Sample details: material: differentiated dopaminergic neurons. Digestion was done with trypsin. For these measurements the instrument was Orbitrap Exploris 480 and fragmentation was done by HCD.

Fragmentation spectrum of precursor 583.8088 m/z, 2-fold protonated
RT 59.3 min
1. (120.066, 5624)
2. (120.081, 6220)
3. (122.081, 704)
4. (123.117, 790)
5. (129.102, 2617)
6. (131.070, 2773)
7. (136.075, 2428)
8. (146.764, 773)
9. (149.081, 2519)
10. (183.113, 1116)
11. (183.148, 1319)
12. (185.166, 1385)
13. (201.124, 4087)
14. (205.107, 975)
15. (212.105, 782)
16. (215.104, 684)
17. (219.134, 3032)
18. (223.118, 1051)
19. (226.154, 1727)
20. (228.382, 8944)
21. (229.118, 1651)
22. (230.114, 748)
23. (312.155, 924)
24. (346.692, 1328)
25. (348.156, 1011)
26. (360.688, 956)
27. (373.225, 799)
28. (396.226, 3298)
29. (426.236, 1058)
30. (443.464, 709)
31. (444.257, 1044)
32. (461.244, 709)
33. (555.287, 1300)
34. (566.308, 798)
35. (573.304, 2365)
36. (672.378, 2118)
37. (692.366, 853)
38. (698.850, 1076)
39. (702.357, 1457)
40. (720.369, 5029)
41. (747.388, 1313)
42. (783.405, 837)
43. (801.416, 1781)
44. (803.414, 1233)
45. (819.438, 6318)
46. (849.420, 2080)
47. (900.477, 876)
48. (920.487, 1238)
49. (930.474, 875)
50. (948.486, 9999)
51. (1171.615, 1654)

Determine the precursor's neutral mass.
Multiplying (m/z − 1.00728) by 2 gives a neutral mass of 1165.603 Da.

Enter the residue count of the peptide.
It contains 10 residues.

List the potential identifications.
FPKAEFVEVT
Estimated confidence: secure, 99%

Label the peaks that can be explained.
- 120.07: y1
- 120.08: Imm-F
- 201.12: y2-18
- 219.13: y2
- 226.15: internal-PK
- 229.12: internal-VE
- 348.16: internal-AEF
- 360.69: b6^2
- 373.23: b3
- 426.24: internal-PKAE
- 444.26: b4
- 555.29: b5-18
- 573.30: b5
- 702.36: b6-18
- 720.37: b6
- 801.42: b7-18
- 819.44: b7
- 920.49: a8
- 930.47: b8-18
- 948.49: b8